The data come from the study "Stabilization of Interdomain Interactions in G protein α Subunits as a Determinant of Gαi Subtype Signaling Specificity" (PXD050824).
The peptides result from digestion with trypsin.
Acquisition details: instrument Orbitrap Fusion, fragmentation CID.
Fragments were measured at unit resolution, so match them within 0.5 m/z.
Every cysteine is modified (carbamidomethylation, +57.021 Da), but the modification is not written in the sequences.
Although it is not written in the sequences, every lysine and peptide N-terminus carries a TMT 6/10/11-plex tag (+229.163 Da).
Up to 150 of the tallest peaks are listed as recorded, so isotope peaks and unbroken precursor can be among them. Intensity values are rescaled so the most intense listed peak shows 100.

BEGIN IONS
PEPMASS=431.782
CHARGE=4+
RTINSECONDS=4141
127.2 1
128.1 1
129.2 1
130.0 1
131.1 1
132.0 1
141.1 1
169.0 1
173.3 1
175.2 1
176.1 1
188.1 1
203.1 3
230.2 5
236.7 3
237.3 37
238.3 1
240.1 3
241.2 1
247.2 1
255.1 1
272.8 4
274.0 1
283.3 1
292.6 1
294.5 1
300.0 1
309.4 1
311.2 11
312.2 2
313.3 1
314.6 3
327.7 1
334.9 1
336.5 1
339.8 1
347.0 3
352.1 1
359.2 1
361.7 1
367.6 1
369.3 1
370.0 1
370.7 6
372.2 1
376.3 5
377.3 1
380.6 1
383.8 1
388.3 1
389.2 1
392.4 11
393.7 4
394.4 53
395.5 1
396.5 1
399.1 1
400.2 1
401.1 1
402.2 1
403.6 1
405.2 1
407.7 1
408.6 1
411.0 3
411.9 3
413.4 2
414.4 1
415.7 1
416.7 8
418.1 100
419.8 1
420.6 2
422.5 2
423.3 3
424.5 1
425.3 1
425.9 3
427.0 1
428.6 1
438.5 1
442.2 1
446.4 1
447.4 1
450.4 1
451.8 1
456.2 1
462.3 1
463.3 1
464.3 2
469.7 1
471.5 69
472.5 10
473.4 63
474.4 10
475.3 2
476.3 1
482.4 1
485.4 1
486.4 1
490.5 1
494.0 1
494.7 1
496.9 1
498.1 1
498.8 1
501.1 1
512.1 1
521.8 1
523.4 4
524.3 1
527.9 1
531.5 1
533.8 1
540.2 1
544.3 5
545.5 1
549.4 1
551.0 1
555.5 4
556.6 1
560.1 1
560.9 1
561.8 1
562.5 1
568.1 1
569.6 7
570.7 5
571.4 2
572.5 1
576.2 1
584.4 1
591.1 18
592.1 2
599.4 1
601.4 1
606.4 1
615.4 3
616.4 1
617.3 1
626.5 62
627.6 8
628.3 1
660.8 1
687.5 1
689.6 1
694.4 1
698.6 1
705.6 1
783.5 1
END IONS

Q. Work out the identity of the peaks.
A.
y1 +K: 376.3
y2 +P: 473.4
y2^2: 237.3
y3 +A: 544.3
y3^2: 272.8
y4 +A: 615.4
y6^2 +PA: 392.4
b5^2: 471.5
b7^2 +PA: 555.5
b8^2 +A: 591.1
b9^2 +A: 626.5
y1 13C: 377.3
y2 13C: 474.4
y3 13C: 545.5
y4 13C: 616.4

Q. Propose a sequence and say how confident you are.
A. SPAVKPAAAPK [0.99]

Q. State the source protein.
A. Nucleolar and coiled-body phosphoprotein 1 (NOLC1, Q14978), residues 397 to 407.

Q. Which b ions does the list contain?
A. b5, b7, b8 and b9.

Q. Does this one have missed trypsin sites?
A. The peptide contains none.